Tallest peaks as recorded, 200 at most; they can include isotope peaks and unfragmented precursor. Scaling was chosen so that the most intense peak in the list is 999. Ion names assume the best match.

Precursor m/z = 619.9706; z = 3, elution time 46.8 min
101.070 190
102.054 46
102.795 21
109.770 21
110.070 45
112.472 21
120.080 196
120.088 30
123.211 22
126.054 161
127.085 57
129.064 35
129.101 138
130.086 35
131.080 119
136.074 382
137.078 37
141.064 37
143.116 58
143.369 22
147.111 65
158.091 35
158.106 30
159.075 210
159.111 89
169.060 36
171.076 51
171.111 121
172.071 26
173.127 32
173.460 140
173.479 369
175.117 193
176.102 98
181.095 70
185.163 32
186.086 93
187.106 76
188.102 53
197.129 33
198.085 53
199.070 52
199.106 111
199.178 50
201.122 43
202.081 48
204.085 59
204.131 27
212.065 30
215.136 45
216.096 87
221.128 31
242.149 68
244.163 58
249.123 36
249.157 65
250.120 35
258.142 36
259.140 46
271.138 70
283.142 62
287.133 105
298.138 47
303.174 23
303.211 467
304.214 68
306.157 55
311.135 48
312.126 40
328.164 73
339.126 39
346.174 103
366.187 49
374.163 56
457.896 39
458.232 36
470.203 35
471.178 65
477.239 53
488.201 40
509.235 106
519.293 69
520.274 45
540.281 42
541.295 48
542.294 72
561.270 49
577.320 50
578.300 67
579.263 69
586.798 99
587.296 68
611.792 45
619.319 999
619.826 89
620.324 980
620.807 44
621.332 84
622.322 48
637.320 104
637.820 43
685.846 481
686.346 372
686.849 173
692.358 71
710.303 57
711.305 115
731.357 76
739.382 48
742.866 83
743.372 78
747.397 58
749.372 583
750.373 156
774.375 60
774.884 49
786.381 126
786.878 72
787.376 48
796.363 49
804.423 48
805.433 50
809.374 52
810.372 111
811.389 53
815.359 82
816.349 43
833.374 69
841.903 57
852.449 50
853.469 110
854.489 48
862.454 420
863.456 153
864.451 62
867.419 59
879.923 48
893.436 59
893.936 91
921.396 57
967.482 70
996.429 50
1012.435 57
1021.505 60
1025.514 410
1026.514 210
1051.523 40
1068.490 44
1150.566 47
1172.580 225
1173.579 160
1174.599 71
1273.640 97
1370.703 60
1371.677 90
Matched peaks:
ion	m/z
y1 +R	175.117
y2 +K	303.211
y6	749.372
y7 +I	862.454
y8 +Y	1025.514
y9 +F	1172.580
y9++	586.798
y10 +T	1273.640
y10++	637.320
y11++ +P	685.846
y12++ +N	742.866
y13++ +S	786.381
b2 +TG	159.075
b3 +Q	287.133
b4 +S	374.163
b5 +N	488.201
b8 +PTF	833.374
b9 +Y	996.429
y1-NH3	158.091
y6-H2O	731.357
y6-H2O++	366.187
y14-NH3++	841.903
b2-H2O	141.064
b5-NH3	471.178
b8-H2O	815.359
b8-NH3	816.349
a2	131.080
a3	259.140
PT-CO internal	171.111
PT-H2O internal	181.095
GQ internal	186.086
QS-CO internal	188.102
QS-H2O internal	198.085
PT internal	199.106
SN internal	202.081
QS internal	216.096
TF-CO internal	221.128
TF internal	249.123
FY-CO internal	283.142
FY internal	311.135
PTF-H2O internal	328.164
PTF internal	346.174
PTFY internal	509.235
PTFYI internal	622.322
imm Q	101.070
imm E	102.054
imm F	120.080
imm Y	136.074
imm Y isotope	137.078
y2 isotope	304.214
y9++ isotope	587.296
y10++ isotope	637.820
y11++ isotope	686.346
y11++ 2nd isotope	686.849
y12++ isotope	743.372
y6 isotope	750.373
y13++ isotope	786.878
y13++ 2nd isotope	787.376
y7 isotope	863.456
y8 isotope	1026.514
y9 isotope	1173.579
Best hit: TGQSNPTFYIETTDKR (confidence 99%)
Mods: none | Elemental formula: C80H124N22O29 | Theoretical neutral mass: 1856.8905 Da | Explained intensity: 52% | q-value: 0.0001 | Taxon: Labeo rohita | Observed mass: 1856.890 Da

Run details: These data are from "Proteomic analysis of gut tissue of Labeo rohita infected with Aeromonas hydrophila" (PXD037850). The sample was obtained from Labeo rohita. Conditions of this sample: material: intestine tissue; treatment: vehicle (PBS injection); time: 48 hours post infection. Proteins were subjected to digestion with trypsin. Acquired on Orbitrap Fusion with HCD.